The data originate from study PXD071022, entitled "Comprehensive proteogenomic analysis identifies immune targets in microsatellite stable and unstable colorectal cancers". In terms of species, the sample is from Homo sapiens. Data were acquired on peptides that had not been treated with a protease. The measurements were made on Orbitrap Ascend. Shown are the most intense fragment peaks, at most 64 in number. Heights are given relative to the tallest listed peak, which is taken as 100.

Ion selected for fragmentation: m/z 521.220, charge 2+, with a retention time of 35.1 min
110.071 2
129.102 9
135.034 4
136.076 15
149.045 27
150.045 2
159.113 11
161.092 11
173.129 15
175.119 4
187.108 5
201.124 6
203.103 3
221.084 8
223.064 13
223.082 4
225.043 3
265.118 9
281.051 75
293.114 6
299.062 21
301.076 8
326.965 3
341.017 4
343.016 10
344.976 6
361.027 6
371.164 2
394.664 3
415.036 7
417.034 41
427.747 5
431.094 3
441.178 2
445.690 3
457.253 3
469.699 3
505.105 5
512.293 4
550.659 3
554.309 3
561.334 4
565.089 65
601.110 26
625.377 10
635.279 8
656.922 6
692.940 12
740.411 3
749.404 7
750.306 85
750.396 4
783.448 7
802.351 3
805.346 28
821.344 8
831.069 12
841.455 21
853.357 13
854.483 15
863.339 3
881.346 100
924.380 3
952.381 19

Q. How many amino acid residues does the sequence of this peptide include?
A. A total of 9 residues.

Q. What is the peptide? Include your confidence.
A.
  AERYDDMAA (high, 98%)

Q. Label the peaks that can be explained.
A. 136.076 Imm-Y | 161.092 y2 | 441.178 b7²⁺ | 635.279 b5 | 750.306 b6 | 853.357 a7 | 863.339 b7-H2O | 881.346 b7 | 952.381 b8

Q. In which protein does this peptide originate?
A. 14-3-3 protein gamma (YWHAG, P61981), residues 17 to 25; the same sequence is also encoded elsewhere (other genes: 2).